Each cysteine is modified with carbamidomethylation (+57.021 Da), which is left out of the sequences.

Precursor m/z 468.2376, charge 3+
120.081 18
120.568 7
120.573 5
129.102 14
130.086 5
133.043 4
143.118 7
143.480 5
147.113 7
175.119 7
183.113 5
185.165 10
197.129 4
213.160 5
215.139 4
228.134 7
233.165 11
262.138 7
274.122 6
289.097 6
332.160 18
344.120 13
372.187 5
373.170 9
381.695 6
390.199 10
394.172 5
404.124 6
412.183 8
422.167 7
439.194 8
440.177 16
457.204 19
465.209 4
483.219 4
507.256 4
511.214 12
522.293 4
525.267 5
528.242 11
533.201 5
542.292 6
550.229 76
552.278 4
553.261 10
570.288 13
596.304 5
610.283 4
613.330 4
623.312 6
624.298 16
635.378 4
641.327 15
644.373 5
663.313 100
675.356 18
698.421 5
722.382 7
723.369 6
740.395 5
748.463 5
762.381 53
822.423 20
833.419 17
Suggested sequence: LNGGDIAVLCQDK (confidence 99%)
PTMs: only the fixed ones; Bonds covered: 9 of 12; From protein: Mitotic chromosome and X-chromosome-associated protein mix-1 (mix-1, Q09591); Organism: Caenorhabditis elegans; Residues the ladder does not order: L1-N2, G3-D5
Fragment matches:
y1 147.113
y2 262.138
y3 390.199
y4 550.229
y5 663.313
y5(2+) 332.160
y6 762.381
y6(2+) 381.695
y7 833.419
b2 228.134
b5 457.204
b6 570.288
b7 641.327
b8 740.395
y1-H2O 129.102
y1-NH3 130.086
y3-H2O 372.187
y3-NH3 373.170
y4-NH3 533.201
b5-H2O 439.194
b5-NH3 440.177
b6-H2O 552.278
b6-NH3 553.261
b7-H2O 623.312
b7-NH3 624.298
b8-H2O 722.382
b8-NH3 723.369
a6 542.292
a7 613.330
int(VL-CO) 185.165
int(VL) 213.160
int(LC) 274.122
int(CQ) 289.097
int(NGGD) 344.120
int(CQD) 404.124
immonium C(cam) 133.043

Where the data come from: The material is from Caenorhabditis elegans. Sample conditions: treatment: BS3 cross-linking; dose: 0.5 mM BS3; extract: in-gel trypsin digest of cross-linked bands. The proteins were cleaved with trypsin. Mass spectrometer: Orbitrap Ascend.